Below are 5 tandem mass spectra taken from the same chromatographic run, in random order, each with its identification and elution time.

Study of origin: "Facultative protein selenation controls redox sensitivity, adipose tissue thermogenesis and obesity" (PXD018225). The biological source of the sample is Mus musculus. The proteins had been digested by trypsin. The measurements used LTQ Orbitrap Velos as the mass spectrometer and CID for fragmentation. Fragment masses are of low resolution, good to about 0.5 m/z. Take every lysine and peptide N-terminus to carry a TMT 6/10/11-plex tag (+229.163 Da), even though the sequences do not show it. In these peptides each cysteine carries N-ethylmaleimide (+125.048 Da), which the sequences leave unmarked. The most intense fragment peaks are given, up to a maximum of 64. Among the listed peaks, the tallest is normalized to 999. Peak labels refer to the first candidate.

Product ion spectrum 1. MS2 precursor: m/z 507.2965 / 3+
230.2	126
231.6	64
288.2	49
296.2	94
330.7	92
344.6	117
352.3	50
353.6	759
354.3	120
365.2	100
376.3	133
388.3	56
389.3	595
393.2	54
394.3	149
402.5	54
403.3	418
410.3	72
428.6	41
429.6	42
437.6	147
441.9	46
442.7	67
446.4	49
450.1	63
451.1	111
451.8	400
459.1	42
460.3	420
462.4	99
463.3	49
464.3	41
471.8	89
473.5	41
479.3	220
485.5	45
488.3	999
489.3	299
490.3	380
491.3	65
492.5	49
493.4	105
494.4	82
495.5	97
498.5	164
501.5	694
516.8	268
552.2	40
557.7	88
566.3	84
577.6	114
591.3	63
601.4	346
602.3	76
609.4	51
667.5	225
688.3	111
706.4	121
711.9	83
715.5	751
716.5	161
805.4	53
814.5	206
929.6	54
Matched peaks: 288.2 (y2+); 353.6 (b4++); 389.3 (y3+); 394.3 (b5-H2O++); 403.3 (b5++); 460.3 (b6++); 488.3 (y4+); 489.3 (y4+ isotope); 490.3 (b2+); 491.3 (b2+ isotope); 501.5 (p-H2O+++); 516.8 (b7++); 566.3 (b8++); 591.3 (b3+); 601.4 (y5+); 602.3 (y5+ isotope); 688.3 (b4-H2O+); 706.4 (b4+); 715.5 (y6+); 716.5 (y6+ isotope); 805.4 (b5+); 814.5 (y7+); 929.6 (y8+)
Peptide matches:
* PYTDVNIVTIR [99%]
tR = 57.2 min

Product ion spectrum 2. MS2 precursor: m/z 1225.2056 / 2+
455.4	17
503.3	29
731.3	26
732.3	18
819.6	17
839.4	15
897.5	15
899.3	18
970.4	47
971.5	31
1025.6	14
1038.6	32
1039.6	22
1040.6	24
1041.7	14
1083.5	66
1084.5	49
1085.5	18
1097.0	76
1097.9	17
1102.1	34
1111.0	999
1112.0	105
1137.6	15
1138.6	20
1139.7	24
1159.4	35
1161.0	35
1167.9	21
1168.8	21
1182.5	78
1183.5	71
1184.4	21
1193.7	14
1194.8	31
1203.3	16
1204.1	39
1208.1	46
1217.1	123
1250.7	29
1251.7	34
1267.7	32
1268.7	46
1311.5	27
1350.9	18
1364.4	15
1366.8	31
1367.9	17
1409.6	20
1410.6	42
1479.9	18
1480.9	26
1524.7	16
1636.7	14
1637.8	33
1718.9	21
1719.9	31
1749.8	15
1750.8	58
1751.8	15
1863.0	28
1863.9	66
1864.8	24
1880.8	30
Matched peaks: 503.3 (b3+); 731.3 (b4+); 899.3 (b6+); 970.4 (b7+); 971.5 (b7+ isotope); 1038.6 (y17++); 1040.6 (y7+); 1041.7 (y7+ isotope); 1083.5 (b8+); 1084.5 (b8+ isotope); 1111.0 (b17++); 1182.5 (b9+); 1183.5 (b9+ isotope); 1217.1 (p-NH3++); 1250.7 (y10-NH3+); 1267.7 (y10+); 1268.7 (a11+); 1366.8 (y11+); 1367.9 (y11+ isotope); 1409.6 (b12+); 1636.7 (b14+); 1718.9 (y15+); 1749.8 (b15+); 1863.0 (b16+)
Peptide matches:
* SGECPAALVGGINLLLKPN [99%]
tR = 146.3 min

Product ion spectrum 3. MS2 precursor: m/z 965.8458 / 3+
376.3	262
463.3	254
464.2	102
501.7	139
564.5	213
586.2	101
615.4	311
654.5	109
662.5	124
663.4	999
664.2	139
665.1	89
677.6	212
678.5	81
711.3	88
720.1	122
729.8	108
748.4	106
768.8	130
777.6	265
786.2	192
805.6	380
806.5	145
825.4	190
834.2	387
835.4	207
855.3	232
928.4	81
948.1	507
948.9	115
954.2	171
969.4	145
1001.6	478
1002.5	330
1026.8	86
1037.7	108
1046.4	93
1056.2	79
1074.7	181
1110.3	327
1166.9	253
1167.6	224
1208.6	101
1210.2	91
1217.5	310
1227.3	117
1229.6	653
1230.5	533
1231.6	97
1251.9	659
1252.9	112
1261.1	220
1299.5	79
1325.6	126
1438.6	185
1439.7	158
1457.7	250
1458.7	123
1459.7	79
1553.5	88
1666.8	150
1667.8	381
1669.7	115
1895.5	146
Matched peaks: 376.3 (y1+); 463.3 (y2+); 464.2 (y2+ isotope); 564.5 (y3+); 615.4 (y9++); 663.4 (b10++); 677.6 (y4+); 678.5 (y4+ isotope); 720.1 (b11++); 729.8 (y11++); 748.4 (y5+); 777.6 (b12++ or y12-NH3++); 786.2 (y12++); 805.6 (y6+); 806.5 (y6+ isotope); 834.2 (b13++); 855.3 (b5+); 948.1 (b14++); 1001.6 (y8+); 1002.5 (y8+ isotope); 1046.4 (b16++); 1074.7 (b17++); 1110.3 (b18++); 1166.9 (b19++); 1217.5 (b20++); 1229.6 (y9+); 1230.5 (y9+ isotope); 1251.9 (b21-H2O++); 1261.1 (b21++); 1325.6 (b10+); 1438.6 (b11+); 1439.7 (b11+ isotope); 1457.7 (y11+); 1458.7 (y11+ isotope); 1553.5 (b12+); 1666.8 (b13+); 1669.7 (y13+)
Peptide matches:
* MFMSELSGNVIDICPVGALTSK [99%]
tR = 147.6 min

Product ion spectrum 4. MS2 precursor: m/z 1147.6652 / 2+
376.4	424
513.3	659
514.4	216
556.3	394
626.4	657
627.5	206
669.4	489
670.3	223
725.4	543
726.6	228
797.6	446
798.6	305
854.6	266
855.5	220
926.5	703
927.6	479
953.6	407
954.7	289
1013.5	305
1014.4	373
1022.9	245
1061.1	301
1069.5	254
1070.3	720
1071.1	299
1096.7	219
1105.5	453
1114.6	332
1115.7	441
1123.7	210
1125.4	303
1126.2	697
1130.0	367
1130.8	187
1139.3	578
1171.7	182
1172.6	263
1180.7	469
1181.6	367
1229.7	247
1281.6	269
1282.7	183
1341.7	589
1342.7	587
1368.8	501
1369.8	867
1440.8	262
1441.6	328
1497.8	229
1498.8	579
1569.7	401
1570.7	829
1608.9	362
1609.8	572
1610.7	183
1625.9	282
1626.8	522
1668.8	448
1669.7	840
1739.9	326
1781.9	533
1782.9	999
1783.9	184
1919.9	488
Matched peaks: 376.4 (y1+); 513.3 (y2+); 514.4 (y2+ isotope); 556.3 (b3+); 626.4 (y3+); 627.5 (y3+ isotope); 669.4 (b4+); 670.3 (b4+ isotope); 725.4 (y4+); 726.6 (y4+ isotope); 797.6 (b5+); 854.6 (y5+); 926.5 (b6+); 927.6 (b6+ isotope); 953.6 (y6+); 954.7 (y6+ isotope); 1013.5 (b7+); 1096.7 (b8-H2O+); 1114.6 (b8+); 1123.7 (y8+); 1171.7 (b9+); 1180.7 (y9+); 1181.6 (y9+ isotope); 1281.6 (y10+); 1282.7 (y10+ isotope); 1341.7 (b11+); 1342.7 (b11+ isotope); 1368.8 (y11+); 1440.8 (b12+); 1497.8 (y12+); 1569.7 (b13+); 1625.9 (y13+); 1668.8 (b14+); 1781.9 (b15+)
Peptide matches:
* PQTIQESTGGIVEVLHK [99%]
tR = 62.3 min

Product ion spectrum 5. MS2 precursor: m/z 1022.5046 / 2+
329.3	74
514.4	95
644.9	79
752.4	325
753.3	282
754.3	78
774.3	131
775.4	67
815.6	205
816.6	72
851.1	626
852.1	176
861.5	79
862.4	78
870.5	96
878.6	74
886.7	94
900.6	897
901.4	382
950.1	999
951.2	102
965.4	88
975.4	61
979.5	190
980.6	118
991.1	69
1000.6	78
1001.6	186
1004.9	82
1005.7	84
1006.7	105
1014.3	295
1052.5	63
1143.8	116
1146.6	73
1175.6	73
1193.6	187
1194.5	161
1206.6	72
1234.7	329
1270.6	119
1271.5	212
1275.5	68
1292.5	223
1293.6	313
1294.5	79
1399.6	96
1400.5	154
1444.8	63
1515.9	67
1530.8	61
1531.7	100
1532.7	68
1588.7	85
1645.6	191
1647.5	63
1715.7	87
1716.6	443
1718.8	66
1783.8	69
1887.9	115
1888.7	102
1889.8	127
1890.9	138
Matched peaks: 329.3 (b1+); 514.4 (b4+); 752.4 (y6+); 774.3 (b6+); 775.4 (b6+ isotope); 851.1 (y7+); 852.1 (y7+ isotope); 861.5 (b7+); 965.4 (y8+); 975.4 (b8-NH3+); 1014.3 (p-NH3++); 1052.5 (y9+); 1175.6 (b10-H2O+); 1193.6 (b10+); 1194.5 (b10+ isotope); 1270.6 (y11+); 1275.5 (b11-NH3+); 1292.5 (b11+); 1399.6 (y12+); 1530.8 (y13+); 1715.7 (y16+)
Peptide matches:
* VAGGMESMSNVPYVMSR [99%]
tR = 59.0 min